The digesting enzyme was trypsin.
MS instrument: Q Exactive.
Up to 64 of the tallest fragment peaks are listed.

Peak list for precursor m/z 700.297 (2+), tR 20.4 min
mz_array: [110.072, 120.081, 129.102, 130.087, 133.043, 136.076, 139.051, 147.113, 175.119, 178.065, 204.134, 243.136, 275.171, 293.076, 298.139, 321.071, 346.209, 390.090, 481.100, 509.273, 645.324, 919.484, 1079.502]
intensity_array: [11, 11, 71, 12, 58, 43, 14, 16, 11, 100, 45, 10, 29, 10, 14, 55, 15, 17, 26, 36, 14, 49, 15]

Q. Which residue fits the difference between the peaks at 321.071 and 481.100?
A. Observed difference: 160.029. Matching residue: cysteine (C) with carbamidomethylation. Residue mass: 160.031.

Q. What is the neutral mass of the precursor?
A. Computed: 1398.579 Da. Method: (m/z − 1.00728) × 2.

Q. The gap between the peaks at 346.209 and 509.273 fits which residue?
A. Between the peaks lies a gap of 163.064, matching tyrosine (Y), for which the residue mass is 163.063.

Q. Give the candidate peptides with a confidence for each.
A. {"C(+57.02)C(+57.02)C(+57.02)PEALYAAGK": "confident"}

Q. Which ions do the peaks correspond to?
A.
* 129.102 = y(1)-H2O
* 130.087 = y(1)-NH3
* 133.043 = a(1)
* 136.076 = immonium Y
* 147.113 = y(1)
* 204.134 = y(2)
* 275.171 = y(3)
* 293.076 = a(2)
* 298.139 = int(PEA)
* 321.071 = b(2)
* 346.209 = y(4)
* 481.100 = b(3)
* 509.273 = y(5)
* 645.324 = int(PEALYA)
* 919.484 = y(9)

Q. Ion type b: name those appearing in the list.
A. b2 and b3.